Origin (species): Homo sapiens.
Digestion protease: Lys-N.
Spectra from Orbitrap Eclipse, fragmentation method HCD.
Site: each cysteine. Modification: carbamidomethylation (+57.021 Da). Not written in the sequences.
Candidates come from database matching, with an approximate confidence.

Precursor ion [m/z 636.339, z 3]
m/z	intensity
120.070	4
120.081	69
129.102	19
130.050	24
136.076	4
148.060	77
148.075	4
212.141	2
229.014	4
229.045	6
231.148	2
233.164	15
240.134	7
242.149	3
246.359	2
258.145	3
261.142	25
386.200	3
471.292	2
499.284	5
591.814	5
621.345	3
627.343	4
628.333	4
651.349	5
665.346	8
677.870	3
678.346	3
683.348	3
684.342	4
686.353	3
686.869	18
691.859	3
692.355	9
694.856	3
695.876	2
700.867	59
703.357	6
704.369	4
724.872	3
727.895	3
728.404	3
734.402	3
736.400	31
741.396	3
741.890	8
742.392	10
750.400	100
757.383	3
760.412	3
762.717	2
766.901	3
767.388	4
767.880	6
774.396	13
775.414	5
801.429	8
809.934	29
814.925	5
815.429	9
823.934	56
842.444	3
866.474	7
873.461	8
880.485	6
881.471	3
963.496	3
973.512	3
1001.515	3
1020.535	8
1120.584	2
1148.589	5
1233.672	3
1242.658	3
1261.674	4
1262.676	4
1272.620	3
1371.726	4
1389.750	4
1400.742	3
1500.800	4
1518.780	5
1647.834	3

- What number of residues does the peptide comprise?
  Length: 16 residues.

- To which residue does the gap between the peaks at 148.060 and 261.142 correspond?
  A residue mass of 113.084, that of leucine or isoleucine (L/I), matches the observed gap of 113.082.

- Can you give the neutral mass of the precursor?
  Neutral mass = 3 × (m/z − 1.00728) = 1905.995 Da.

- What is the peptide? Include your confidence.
  KEQLQGLNDRFAVFIE - 0.99

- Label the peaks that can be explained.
  148.060 (y1), 261.142 (y2), 881.471 (y7), 258.145 (b2), 386.200 (b3), 499.284 (b4), 627.343 (b5), 591.814 (b10(2+)), 665.346 (b11(2+)), 1400.742 (b12), 700.867 (b12(2+)), 750.400 (b13(2+)), 823.934 (b14(2+)), 880.485 (b15(2+)), 130.050 (y1-H2O), 240.134 (b2-H2O), 691.859 (b12-H2O(2+)), 692.355 (b12-NH3(2+)), 741.396 (b13-H2O(2+)), 741.890 (b13-NH3(2+)), 814.925 (b14-H2O(2+)), 815.429 (b14-NH3(2+)), 471.292 (a4), 242.149 (QL internal), 120.081 (Imm-F), 742.392 (b13-NH3(2+) 13C)

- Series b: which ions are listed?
  b2, b3, b4, b5, b10, b11, b12, b13, b14 and b15.

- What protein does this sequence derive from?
  Alpha-internexin (INA, Q16352), residues 95 to 110.

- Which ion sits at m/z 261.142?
  At m/z 261.142: y2, corresponding to the last 2 residues (IE), charge 1+.